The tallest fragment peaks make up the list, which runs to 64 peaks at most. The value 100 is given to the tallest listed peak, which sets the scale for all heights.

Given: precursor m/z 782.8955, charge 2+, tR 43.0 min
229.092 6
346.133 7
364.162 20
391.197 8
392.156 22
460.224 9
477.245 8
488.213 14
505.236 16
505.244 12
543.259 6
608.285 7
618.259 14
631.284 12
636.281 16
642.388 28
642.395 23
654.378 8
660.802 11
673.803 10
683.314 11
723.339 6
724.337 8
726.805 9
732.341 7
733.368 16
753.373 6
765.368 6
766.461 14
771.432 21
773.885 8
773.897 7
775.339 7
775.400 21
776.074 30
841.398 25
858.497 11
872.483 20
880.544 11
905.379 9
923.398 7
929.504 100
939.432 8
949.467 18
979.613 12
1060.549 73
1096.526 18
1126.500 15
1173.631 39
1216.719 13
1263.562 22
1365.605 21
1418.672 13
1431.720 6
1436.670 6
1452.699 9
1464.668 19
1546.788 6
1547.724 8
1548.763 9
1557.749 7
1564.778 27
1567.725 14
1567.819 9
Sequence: NGGYLMGTEPILGSR
Confidence in the match: firm
Competing matches: n/a
Error: +3.1 ppm | Explained intensity: 44% | Protein match: T9SS C-terminal target domain-containing protein (D1632_13480, A0A3M7L7M7) | Protein's organism: Chryseobacterium nematophagum | Order not shown by the fragments: N1-G3, P10-R15
Peak identities:
- b3, 229.092
- a4, 364.162
- int(GGYL), 391.197
- b4, 392.156
- a5, 477.245
- b5-NH3, 488.213
- b5, 505.244
- a6, 608.285
- b6, 636.281
- y6, 642.395
- y7, 771.432
- parent-H2O++, 773.885
- y8, 872.483
- b9-H2O, 905.379
- b9, 923.398
- y9, 929.504
- y10, 1060.549
- y11, 1173.631
- parent, 1564.778

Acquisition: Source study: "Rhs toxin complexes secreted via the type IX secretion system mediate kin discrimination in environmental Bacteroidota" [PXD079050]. Species of origin: Chryseobacterium nematophagum. Experimental condition: material: culture supernatant (secreted proteins); genotype: wild type; time: overnight culture; extract: TCA precipitation. Proteins were proteolysed with trypsin. Acquisition was done on timsTOF HT.